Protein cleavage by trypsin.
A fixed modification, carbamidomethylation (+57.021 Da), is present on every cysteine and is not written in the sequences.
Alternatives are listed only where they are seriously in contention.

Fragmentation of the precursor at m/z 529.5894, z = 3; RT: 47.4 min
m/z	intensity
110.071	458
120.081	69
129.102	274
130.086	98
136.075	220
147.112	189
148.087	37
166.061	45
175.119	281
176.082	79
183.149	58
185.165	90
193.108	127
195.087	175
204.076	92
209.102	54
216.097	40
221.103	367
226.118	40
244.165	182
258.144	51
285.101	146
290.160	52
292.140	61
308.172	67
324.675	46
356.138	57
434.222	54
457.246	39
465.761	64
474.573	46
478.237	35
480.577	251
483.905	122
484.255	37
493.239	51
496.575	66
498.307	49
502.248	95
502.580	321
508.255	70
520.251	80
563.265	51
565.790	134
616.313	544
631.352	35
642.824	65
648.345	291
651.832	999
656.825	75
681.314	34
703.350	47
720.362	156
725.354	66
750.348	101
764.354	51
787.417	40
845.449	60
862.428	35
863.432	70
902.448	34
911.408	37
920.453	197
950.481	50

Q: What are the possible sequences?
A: M[Oxidation]HATYYRPGGVYR (99%)

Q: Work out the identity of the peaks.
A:
110.071  Imm-H
136.075  Imm-Y
175.119  y1+
209.102  internal-HA
221.103  b2-CH4SO+
285.101  b2+
292.140  b3-CH4SO+
324.675  y6++
356.138  b3+
480.577  y12+++
484.255  y8++
508.255  precursor-CH4SO+++
565.790  y9++
616.313  y10++
642.824  y11-H2O++
648.345  y6+
651.832  y11++
720.362  y12++
787.417  y7-NH3+
950.481  y8-NH3+
Probably mixed in: HGIWEGTEK, charge 2, m/z 528.76; its peaks: y1+ 147.112, b2+ 195.087, b3+ 308.172, y4+ 434.222, y5+ 563.265, y7+ 862.428